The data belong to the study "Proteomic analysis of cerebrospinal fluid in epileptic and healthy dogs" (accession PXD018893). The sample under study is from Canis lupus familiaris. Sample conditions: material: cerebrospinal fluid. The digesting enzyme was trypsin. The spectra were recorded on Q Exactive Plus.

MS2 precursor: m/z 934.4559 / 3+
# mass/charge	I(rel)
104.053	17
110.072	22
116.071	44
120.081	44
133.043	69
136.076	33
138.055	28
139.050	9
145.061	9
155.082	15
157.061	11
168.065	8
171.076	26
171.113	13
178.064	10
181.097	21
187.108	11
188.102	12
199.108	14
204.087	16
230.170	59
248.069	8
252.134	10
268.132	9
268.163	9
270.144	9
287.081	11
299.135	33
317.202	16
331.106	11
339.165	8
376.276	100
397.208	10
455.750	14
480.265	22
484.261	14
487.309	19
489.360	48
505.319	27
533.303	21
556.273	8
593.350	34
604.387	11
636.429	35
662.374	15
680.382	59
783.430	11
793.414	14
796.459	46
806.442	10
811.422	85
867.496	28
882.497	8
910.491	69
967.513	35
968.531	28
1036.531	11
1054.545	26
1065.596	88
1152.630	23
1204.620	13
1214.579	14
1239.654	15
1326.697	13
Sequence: [+229.1629]-SYLSMVGSC[+57.0215]C[+57.0215]TSSSPTAC[+57.0215]FLK[+229.1629] [very likely, 90%]
Formula: C113[13C]8H195N27[15N]2O38S4 | Theoretical neutral mass: 2800.3310 Da | Error: +5.3 ppm | Intensity explained: 72% | Bonds covered: 18 of 20 | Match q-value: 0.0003 | Protein match: Vitamin D-binding protein (GC, A0A8P0TJY2) | Order not shown by the fragments: C10-T11, P15-T16
Peaks accounted for: 376.276 [y1] | 489.360 [y2] | 636.429 [y3] | 796.459 [y4] | 867.496 [y5] | 1065.596 [y7] | 533.303 [y7(2+)] | 1152.630 [y8] | 1239.654 [y9] | 1326.697 [y10] | 317.202 [b1] | 480.265 [b2] | 593.350 [b3] | 680.382 [b4] | 811.422 [b5] | 910.491 [b6] | 967.513 [b7] | 1054.545 [b8] | 1214.579 [b9] | 662.374 [b4-H2O] | 793.414 [b5-H2O] | 1036.531 [b8-H2O] | 783.430 [a5] | 882.497 [a6] | 145.061 [internal GS] | 171.113 [internal PT-CO] | 181.097 [internal PT-H2O] | 199.108 [internal PT] | 248.069 [internal SC[+57.0215]] | 252.134 [internal PTA-H2O] | 270.144 [internal PTA] | 104.053 [imm. M] | 120.081 [imm. F] | 133.043 [imm. C(cam)] | 136.076 [imm. Y] | 230.170 [whole tag]